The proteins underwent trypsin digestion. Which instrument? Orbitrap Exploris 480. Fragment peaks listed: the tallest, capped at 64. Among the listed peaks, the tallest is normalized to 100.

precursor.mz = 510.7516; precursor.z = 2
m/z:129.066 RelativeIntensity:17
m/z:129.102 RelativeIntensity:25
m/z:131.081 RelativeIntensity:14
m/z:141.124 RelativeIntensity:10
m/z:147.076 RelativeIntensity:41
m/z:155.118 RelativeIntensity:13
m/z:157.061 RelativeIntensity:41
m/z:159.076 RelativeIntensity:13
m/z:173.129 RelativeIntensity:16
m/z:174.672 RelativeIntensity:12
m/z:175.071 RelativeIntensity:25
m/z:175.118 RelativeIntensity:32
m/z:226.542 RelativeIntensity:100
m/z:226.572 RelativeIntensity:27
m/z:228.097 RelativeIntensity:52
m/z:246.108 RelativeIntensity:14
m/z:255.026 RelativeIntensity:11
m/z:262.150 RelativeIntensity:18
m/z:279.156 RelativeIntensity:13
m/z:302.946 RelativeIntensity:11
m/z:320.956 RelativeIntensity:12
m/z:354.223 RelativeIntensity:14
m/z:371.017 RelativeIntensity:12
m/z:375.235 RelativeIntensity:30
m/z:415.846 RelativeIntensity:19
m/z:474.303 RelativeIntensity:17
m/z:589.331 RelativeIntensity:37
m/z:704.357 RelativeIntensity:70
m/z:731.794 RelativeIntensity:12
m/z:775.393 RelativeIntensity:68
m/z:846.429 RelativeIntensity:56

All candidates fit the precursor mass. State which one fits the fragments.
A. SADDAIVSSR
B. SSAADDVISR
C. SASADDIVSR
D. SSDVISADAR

B, i.e. SSAADDVISR. For the b and y ions, the match counts are 3 for A, 10 for B, 8 for C and 3 for D.

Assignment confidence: 99%
Fragment matches: 175.118 y1+; 262.150 y2+; 375.235 y3+; 474.303 y4+; 589.331 y5+; 704.357 y6+; 775.393 y7+; 846.429 y8+; 175.071 b2+; 246.108 b3+; 157.061 b2-H2O+; 228.097 b3-H2O+; 147.076 a2+; 131.081 internal SA-CO; 159.076 internal SA